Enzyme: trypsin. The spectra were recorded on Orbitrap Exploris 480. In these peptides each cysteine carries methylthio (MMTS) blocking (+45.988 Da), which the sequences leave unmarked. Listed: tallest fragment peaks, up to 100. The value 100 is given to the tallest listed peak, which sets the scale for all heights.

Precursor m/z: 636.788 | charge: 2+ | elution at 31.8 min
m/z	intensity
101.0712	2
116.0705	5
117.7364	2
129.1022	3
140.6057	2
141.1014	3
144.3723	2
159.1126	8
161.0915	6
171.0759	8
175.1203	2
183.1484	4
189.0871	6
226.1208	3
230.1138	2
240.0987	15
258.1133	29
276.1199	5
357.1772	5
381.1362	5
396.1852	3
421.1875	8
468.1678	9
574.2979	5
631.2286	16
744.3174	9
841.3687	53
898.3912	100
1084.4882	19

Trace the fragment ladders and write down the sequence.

Precursor record: m/z 636.788 | charge 2+ | neutral mass 1271.561 Da.

Start at 19.018 (water plus a proton) and follow the y series from the C-terminus:
y1 175.1203: +156.1025 = R
y3 381.1362: +206.0159 = a gap, perhaps C(+45.99) + G
y4 468.1678: +87.0316 = S
y5 631.2286: +163.0608 = Y
y6 744.3174: +113.0888 = L/I
y7 841.3687: +97.0513 = P
y8 898.3912: +57.0225 = G
y? 1084.4882: +186.0970 = a gap, perhaps W, or S + V
Delta mass, final y ion to intact peptide (MH+): 188.08 = a gap, perhaps G + M, or S + T

Starting from a proton (1.007), the b series reads from the N-terminus:
b2 189.0871: +188.0798 = a gap, perhaps G + M, or S + T
b3 276.1199: +87.0328 = S

From b 276.1199, y 898.3912 and the neutral mass: 99.06 = V

Together the steps give [188.0798]SVGPLYS[206.0159]R, with each open stretch written as its mass. L stands for leucine or isoleucine, which have the same mass.

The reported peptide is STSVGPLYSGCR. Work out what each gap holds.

Gap 188.0798 -> ST (188.080)
Gap 206.0159 -> GC[+45.9877] (206.018)
Peptide mass: 1271.564 Da (calculated).

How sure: firm
Assignments:
* 161.0915 = a_2
* 171.0759 = b_2-18
* 175.1203 = y_1
* 189.0871 = b_2
* 276.1199 = b_3
* 357.1772 = b_4-18
* 381.1362 = y_3
* 421.1875 = y_7^2
* 468.1678 = y_4
* 631.2286 = y_5
* 744.3174 = y_6
* 841.3687 = y_7
* 898.3912 = y_8
* 1084.4882 = y_10